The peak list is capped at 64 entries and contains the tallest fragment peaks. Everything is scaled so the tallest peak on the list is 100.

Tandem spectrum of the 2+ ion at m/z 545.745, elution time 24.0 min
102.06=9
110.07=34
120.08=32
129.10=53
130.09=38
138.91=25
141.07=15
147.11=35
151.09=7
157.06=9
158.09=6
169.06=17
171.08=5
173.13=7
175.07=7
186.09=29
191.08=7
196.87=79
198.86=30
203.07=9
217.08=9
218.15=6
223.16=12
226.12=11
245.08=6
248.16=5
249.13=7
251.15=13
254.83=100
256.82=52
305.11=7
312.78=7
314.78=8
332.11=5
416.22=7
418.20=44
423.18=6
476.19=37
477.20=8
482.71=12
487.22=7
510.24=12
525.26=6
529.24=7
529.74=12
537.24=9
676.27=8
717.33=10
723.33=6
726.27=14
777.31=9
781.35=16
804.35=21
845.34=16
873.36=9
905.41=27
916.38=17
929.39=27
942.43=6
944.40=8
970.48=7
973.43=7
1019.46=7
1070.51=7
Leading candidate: ANTSSENFAK with a sodium ion in place of a proton (+21.982 Da); the site is not settled (confidence 90%)
Protein match: Glycine cleavage system P protein (GCV2, A0A1D8PE97) | Position in protein: 18-27
Peak assignments: 120.08 [Imm-F], 129.10 [y1-H2O], 130.09 [y1-NH3], 147.11 [y1], 158.09 [a2], 169.06 [b2-NH3], 186.09 [b2], 218.15 [y2], 717.33 [y6], 726.27 [b7], 804.35 [y7], 905.41 [y8], 1019.46 [y9]

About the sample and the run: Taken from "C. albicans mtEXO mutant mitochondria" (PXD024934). This sample is of Candida albicans origin. The study examines how loss of the main mitochondrial RNA-degrading complex (mtEXO) changes the mitochondrial proteome of Candida albicans. Proteins from mitochondria isolated from mutant and control strains were compared by LC-MS/MS. Recorded for this sample: material: isolated mitochondria; extract: FASP trypsin digest. For digestion, trypsin was used. The instrument was LTQ Orbitrap Elite, and the fragmentation method was HCD.